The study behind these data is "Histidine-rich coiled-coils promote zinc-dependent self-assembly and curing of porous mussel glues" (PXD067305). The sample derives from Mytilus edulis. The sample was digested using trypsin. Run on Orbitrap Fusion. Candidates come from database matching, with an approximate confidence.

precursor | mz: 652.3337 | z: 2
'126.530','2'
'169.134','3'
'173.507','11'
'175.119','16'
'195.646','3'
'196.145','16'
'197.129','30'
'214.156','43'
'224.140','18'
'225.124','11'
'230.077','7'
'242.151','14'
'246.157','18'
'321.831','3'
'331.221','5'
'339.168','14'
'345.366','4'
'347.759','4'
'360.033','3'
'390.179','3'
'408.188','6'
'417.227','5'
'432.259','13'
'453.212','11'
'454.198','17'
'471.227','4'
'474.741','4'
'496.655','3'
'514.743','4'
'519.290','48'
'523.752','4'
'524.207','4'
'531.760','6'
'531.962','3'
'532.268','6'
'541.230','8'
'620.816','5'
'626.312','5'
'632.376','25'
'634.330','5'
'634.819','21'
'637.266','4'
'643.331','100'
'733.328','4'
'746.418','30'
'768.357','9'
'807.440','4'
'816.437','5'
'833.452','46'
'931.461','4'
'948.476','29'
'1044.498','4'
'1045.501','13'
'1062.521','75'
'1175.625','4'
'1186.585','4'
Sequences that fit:
* QLNDSNLSK(cm)AR (75%)
* another sequence or form (25%)
Precursor neutral mass: 1302.653 Da
Labelled peaks: 175.12 is y1, 214.16 is a2, 224.14 is b2-H2O, 225.12 is b2-NH3, 230.08 is internal ND, 242.15 is b2, 246.16 is y2, 339.17 is b3-NH3, 417.23 is y7++, 432.26 is y3, 453.21 is b4-H2O, 454.20 is b4-NH3, 471.23 is b4, 474.74 is y8++, 519.29 is y4, 531.76 is y9++, 541.23 is b5-NH3, 632.38 is y5, 643.33 is precursor-H2O++, 746.42 is y6, 768.36 is b7-NH3, 833.45 is y7, 931.46 is y8-NH3, 948.48 is y8, 1044.50 is y9-H2O, 1045.50 is y9-NH3, 1062.52 is y9